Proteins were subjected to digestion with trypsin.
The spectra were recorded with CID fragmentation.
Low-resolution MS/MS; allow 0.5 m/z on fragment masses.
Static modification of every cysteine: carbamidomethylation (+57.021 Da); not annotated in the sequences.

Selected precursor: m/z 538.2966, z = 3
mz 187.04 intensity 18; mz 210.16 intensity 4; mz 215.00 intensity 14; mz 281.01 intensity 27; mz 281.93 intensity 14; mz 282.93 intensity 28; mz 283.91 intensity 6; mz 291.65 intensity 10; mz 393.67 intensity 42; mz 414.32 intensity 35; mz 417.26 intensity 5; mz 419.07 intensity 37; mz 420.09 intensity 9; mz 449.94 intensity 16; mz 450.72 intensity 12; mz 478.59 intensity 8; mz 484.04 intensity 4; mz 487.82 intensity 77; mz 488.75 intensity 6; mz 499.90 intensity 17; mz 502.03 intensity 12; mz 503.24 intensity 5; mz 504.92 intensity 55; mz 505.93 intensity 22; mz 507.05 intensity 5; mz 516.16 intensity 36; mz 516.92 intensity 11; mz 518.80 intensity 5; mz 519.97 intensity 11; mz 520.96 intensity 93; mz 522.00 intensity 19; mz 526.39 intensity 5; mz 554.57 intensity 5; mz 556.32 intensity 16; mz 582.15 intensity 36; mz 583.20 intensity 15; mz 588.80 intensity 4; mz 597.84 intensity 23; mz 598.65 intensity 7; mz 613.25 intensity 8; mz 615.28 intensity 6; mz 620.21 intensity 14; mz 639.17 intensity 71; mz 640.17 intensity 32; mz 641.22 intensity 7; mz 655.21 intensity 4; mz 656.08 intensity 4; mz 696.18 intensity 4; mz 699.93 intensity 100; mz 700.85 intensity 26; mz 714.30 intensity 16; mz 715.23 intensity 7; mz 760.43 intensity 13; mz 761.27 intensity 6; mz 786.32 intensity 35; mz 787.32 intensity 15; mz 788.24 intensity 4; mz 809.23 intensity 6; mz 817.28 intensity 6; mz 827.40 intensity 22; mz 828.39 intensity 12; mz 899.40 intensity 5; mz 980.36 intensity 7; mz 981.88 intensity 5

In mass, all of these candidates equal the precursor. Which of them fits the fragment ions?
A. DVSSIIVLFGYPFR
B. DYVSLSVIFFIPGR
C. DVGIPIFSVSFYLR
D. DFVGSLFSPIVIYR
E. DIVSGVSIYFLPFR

A
Matched ions (b and y): 19 for A, 0 for B, 4 for C, 5 for D and 4 for E.

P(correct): 99%
Identified fragments: 187.04 is a2, 210.16 is y3 2+, 215.00 is b2, 291.65 is y4 2+, 393.67 is y6 2+, 414.32 is b8 2+, 419.07 is y3, 420.09 is y3 M+1, 449.94 is y7 2+, 484.04 is b5-H2O, 487.82 is b9 2+, 499.90 is y8 2+, 502.03 is b5, 516.16 is b10 2+, 556.32 is y9 2+, 582.15 is y4, 583.20 is y4 M+1, 588.80 is b11-H2O 2+, 597.84 is b11 2+, 613.25 is y10 2+, 615.28 is b6, 639.17 is y5, 640.17 is y5 M+1, 699.93 is y12 2+, 714.30 is b7, 715.23 is b7 M+1, 786.32 is y6, 787.32 is y6 M+1, 827.40 is b8, 828.39 is b8 M+1, 899.40 is y7